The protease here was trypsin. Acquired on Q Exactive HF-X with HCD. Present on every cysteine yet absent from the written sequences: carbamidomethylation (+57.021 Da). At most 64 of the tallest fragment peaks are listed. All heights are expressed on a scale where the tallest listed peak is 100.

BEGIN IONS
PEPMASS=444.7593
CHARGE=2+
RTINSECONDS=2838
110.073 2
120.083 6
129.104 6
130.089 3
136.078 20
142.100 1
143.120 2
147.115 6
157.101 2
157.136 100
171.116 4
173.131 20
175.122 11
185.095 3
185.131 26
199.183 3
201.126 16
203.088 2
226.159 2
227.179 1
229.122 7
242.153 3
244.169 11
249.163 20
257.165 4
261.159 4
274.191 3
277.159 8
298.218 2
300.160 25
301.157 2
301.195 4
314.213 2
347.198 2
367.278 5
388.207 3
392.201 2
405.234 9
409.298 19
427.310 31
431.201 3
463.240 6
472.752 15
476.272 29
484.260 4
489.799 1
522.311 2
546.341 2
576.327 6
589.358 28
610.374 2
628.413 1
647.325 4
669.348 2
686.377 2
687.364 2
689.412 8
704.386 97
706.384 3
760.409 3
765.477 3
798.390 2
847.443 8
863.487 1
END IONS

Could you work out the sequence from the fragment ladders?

From precursor m/z 444.7593 and charge 2+, the neutral mass comes to 887.504 Da.

y-ion series, C-terminus onward, starting at 19.018 (water plus a proton):
y1 175.122: +156.104 = R
y2 274.191: +99.069 = V
y3 405.234: +131.043 = M
y4 476.272: +71.038 = A
y5 589.358: +113.086 = L/I
y6 704.386: +115.028 = D
Delta mass, final y ion to intact peptide (MH+): 184.13 = a gap that may be A + L/I (this step gives no order)

b series, N-terminal residue first, counted from a proton (1.007):
b2 185.131: +184.124 = a gap that may be A + L/I (this step gives no order)
b3 300.160: +115.029 = D

Reading, N- to C-terminus: [184.124 Da]DLAMVR (unresolved stretches are given as masses). Read L as L or I.

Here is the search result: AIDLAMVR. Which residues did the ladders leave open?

Gap 184.124 -> AI (184.121)
The whole peptide comes to 887.490 Da, against 887.504 measured.

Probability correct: 99%
Matched peaks: a2 157.136; y1 175.122; b2 185.131; int(AM) 203.088; int(ID) 229.122; y2-NH3 257.165; y2 274.191; b3 300.160; y3-NH3 388.207; y3 405.234; int(DLAM) 431.201; y4 476.272; y5 589.358; y6-H2O 686.377; y6-NH3 687.364; y6 704.386
Further peaks fit a co-eluting peptide: SLLLAMNK, 2+, precursor 445.27. Ions: y1 147.115; b2 201.126; y2 261.159; b3 314.213; y3 392.201; y4 463.240; y5 576.327; y6 689.412